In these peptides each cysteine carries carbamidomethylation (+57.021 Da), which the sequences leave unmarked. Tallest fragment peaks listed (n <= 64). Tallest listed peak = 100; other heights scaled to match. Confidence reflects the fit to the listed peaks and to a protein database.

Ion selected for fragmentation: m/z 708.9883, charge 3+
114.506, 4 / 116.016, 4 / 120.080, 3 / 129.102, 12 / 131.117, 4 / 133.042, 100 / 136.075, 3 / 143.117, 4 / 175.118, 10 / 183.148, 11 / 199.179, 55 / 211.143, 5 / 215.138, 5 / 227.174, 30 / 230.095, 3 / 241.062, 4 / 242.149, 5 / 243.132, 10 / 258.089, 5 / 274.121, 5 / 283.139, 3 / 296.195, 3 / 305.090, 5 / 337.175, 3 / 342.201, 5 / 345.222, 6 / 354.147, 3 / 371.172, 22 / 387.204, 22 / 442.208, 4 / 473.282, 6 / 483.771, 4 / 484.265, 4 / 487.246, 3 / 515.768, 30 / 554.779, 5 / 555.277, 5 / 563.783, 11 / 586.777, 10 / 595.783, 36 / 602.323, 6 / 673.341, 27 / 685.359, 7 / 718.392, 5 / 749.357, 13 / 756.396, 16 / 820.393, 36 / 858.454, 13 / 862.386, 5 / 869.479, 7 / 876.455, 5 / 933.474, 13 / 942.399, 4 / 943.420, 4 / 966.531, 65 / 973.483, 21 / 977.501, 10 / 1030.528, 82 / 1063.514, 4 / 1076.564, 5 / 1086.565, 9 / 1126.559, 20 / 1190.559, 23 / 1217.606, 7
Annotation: imm C(cam) (133.042) | y1 (175.118) | b3 (242.149) | y6(2+) (337.175) | y9(2+) (487.246) | y6 (673.341) | y8 (858.454) | y16(2+) (862.386) | y17(2+) (942.399) | y9 (973.483) | y10 (1086.565) | y11 (1217.606)
Candidate peptides:
1. AGICGSCAMMIN[Deamidated]GKPGLACR | good, 90%
PTMs: deamidation on N12
Chemical formula: C84H145N27O27S5
Share of listed intensity explained: 24%
Backbone bonds with an ion: 8 of 19
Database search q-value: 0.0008
Residues the ladder does not order: A1-I3, G5-M9, G13-K14, P15-C19

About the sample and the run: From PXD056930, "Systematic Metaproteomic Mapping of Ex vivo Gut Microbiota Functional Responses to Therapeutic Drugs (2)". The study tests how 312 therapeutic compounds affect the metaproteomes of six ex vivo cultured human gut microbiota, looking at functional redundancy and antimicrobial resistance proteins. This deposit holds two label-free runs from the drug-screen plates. Digestion enzyme: trypsin. Instrument and fragmentation method: Orbitrap Exploris 480, HCD.